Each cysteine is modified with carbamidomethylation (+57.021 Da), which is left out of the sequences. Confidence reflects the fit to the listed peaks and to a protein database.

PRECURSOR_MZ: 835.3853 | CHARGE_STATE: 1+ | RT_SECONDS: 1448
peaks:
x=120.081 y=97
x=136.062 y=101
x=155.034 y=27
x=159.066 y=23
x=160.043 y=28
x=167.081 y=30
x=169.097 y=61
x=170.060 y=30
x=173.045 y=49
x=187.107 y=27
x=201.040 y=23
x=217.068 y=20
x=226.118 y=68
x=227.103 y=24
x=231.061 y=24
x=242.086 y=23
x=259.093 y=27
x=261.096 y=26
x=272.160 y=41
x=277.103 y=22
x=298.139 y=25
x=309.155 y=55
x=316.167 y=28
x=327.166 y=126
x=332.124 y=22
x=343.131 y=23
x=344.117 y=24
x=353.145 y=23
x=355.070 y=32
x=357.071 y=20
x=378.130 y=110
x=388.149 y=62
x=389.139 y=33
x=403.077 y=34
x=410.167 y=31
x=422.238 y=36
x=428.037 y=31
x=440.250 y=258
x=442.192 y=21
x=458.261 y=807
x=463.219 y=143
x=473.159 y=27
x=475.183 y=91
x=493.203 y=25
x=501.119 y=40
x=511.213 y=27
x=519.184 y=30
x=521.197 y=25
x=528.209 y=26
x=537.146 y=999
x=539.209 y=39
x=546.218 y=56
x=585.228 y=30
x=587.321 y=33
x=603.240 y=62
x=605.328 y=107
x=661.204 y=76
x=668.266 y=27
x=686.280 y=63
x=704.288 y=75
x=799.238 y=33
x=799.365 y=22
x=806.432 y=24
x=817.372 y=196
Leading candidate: DDFPAGTL (prob. 99%)
Mods: none; Chemical formula: C37H54N8O14; Calculated mass: 834.3759 Da; Backbone bonds with an ion: 6 of 7
Peak labels:
imm. F: 120.081
int. PA: 169.097
int. PAG: 226.118
b(2): 231.061
y(3)-H2O: 272.160
int. FPA: 316.167
int. PAGT: 327.166
b(3): 378.130
y(5)-H2O: 440.250
y(5): 458.261
b(4): 475.183
b(5)-H2O: 528.209
b(5): 546.218
b(6)-H2O: 585.228
y(6)-H2O: 587.321
b(6): 603.240
y(6): 605.328
b(7)-H2O: 686.280
b(7): 704.288
precursor-H2O: 817.372

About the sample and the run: The sample was prepared from Homo sapiens. Recorded for this sample: strain: A375; material: melanoma cells; extract: MHC class I immunopeptides (mild acid elution); method: Orbitrap Astral, data dependent acquisition. No protease was used to prepare these peptides. Frag. method: HCD.